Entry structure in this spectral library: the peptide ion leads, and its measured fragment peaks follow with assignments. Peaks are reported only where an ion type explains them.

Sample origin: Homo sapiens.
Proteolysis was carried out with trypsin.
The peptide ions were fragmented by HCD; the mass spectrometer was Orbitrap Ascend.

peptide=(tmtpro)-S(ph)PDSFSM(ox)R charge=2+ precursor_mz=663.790
(120.0807;0.06) imm F, (158.0923;0.06) y1-NH3, (175.1187;0.15) y1, (258.1555;0.04) y2-CH4SO,
(305.2140;0.05) tag ion, (345.1879;0.04) y3-CH4SO, (492.2560;0.05) y4-CH4SO, (579.2882;0.52) y5-CH4SO,
(586.3159;0.19) b3-H3PO4, (614.8018;1.00) precursor-H3PO4++, (631.7906;0.92) precursor-CH4SO++, (643.2863;0.18) y5,
(654.7852;0.09) precursor-H2O++, (673.3491;0.04) b4-H3PO4, (684.2927;0.12) b3, (791.3675;0.58) y7-CH4SO,
(820.4136;0.05) b5-H3PO4, (855.3657;0.25) y7, (907.4484;0.05) b6-H3PO4
Confidence: confident, 99%

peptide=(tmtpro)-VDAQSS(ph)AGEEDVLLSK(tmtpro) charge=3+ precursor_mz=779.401
(159.0763;0.05) internal DA-CO, (187.0712;0.09) internal DA, (227.0660;0.03) internal ED-H2O, (245.0766;0.06) internal ED,
(305.2138;0.04) tag ion, (316.1136;0.06) internal GEE, (356.1085;0.05) internal EED-H2O, (374.1192;0.04) internal EED,
(404.2827;0.10) b1, (431.1405;0.11) internal GEED, (451.3200;0.45) y1, (519.3100;0.17) b2,
(538.3522;1.00) y2, (590.3474;0.16) b3, (633.4260;0.03) y3-H2O, (651.4363;0.63) y3,
(690.4104;0.05) a4, (718.4056;0.96) b4, (764.5201;0.46) y4, (805.4377;0.13) b5,
(863.5881;0.05) y5, (874.4585;0.14) b6-H3PO4, (945.4961;0.29) b7-H3PO4, (978.6152;0.06) y6,
(1043.4725;0.04) b7, (1100.4941;0.07) b8, (1131.5607;0.04) b9-H3PO4, (1229.5378;0.09) b9,
(1358.5850;0.03) b10, (1375.6305;0.05) b11-H3PO4, (1473.6074;0.10) b11, (1572.6742;0.03) b12
Confidence: confident, 98%

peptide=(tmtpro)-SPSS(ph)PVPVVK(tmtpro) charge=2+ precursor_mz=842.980
(169.1334;0.04) internal PV-CO, (197.1282;0.04) internal PV, (296.1971;0.02) internal VPV, (305.2132;0.08) tag ion,
(364.2503;0.02) a1, (392.2458;0.49) b1, (451.3194;0.38) y1, (506.3287;0.02) y7-H3PO4++,
(548.2075;0.02) internal PSS(ph)PV, (550.3876;0.21) y2, (558.3178;0.02) b3-H2O, (576.3311;0.05) b3,
(645.3524;0.51) b4-H3PO4, (746.5085;1.00) y4, (793.9919;0.59) precursor-H3PO4++, (833.9750;0.08) precursor-H2O++,
(845.5778;0.04) y5, (911.4554;0.06) a6, (921.4406;0.03) b6-H2O, (939.4514;0.14) b6,
(942.6292;0.41) y6, (1011.6509;0.17) y7-H3PO4, (1135.5645;0.04) b8, (1136.6555;0.04) b9-H3PO4,
(1195.7352;0.05) y9-H3PO4, (1234.6389;0.04) b9, (1293.7117;0.07) y9
Confidence: confident, 99%

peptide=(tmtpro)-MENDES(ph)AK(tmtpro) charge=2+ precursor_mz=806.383
(305.2138;0.08) tag ion, (436.2535;0.05) b1, (451.3201;0.32) y1, (522.3568;0.05) y2,
(672.3304;0.05) y3-NH3, (720.4183;0.08) y4-H3PO4, (757.3918;1.00) precursor-H3PO4++, (794.3684;0.15) b4,
(923.4052;0.06) b5, (992.4306;0.06) b6-H3PO4, (1063.4661;0.06) b7-H3PO4
Confidence: confident, 99%